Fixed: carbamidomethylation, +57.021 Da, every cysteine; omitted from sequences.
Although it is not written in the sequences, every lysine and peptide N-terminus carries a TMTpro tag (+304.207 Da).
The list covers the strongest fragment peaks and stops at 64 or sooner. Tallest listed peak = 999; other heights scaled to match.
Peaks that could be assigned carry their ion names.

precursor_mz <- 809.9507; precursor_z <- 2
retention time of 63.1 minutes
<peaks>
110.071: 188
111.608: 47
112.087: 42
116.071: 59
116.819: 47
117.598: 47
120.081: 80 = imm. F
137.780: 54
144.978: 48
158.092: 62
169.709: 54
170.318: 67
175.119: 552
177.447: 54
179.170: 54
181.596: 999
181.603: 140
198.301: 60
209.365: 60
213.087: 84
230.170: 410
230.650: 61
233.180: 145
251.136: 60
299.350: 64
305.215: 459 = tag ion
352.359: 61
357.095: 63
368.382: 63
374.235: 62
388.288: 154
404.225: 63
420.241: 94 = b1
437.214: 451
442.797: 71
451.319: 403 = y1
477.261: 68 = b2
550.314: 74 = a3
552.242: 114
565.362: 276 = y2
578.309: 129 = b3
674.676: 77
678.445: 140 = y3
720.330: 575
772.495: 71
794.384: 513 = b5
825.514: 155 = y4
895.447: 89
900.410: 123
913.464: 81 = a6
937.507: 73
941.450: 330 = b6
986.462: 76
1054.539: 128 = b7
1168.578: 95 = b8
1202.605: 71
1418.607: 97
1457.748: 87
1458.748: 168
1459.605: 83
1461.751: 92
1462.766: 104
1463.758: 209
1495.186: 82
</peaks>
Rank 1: S(+27.99)GTSEFLNK
Estimated confidence: fairly high
Theoretical neutral mass: 1617.8859 Da
Mass error: +0.6 ppm
Protein match: Endoplasmin (Hsp90b1, P08113)
Species: Mus musculus
Observed mass: 1617.887 Da

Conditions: Source organism: Mus musculus. Sample details: material: liver; mixed channels: liver from 8 mouse strains (129S1/SvImJ, A/J, C57BL/6J, CAST/EiJ, NOD/ShiLtJ, NZO/HlLtJ, PWK/PhJ, WSB/EiJ). Digestion was done with trypsin. The fragmentation method was HCD, and the measurements were made on Orbitrap Eclipse.